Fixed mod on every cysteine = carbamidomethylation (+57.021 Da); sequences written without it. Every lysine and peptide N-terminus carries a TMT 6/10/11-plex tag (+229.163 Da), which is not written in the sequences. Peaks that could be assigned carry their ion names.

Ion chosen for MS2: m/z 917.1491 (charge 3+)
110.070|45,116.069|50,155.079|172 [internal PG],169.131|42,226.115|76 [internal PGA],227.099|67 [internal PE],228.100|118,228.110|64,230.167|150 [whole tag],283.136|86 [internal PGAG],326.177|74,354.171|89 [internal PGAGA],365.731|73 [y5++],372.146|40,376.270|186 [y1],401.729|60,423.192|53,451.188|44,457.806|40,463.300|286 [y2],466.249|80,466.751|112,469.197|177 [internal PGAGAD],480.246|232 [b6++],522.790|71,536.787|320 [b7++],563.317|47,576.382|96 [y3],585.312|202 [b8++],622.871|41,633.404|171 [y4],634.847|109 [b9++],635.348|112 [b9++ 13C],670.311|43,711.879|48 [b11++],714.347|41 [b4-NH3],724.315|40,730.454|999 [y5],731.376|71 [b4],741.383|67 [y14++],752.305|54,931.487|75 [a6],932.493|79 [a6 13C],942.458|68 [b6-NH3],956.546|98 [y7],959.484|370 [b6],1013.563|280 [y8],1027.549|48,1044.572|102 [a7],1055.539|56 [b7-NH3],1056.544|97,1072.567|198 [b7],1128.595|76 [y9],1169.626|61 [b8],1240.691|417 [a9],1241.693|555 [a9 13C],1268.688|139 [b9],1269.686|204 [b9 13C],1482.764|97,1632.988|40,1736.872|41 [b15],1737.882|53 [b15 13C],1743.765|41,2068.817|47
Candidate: RESEVELPVPGAGADGPEPGLSK
Match confidence: 0.99
Other candidates: none in contention
Modifications: only the fixed ones
Error: -16.2 ppm
Backbone bonds with an ion: 14 of 22
Protein: RNA binding protein fox-1 homolog 2 (Rbfox2, Q8BP71)
Residues: 25-47

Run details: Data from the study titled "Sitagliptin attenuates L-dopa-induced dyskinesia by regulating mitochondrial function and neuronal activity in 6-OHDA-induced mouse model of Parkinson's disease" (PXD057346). In terms of species, the sample is from Mus musculus. The sample: run type: fraction series; material: striatum; mixed conditions: vehicle + L-dopa and sitagliptin + L-dopa; fraction: fraction 07. Digest: trypsin. Mass spectrometer: Orbitrap Exploris 240. Fragmentation method: HCD.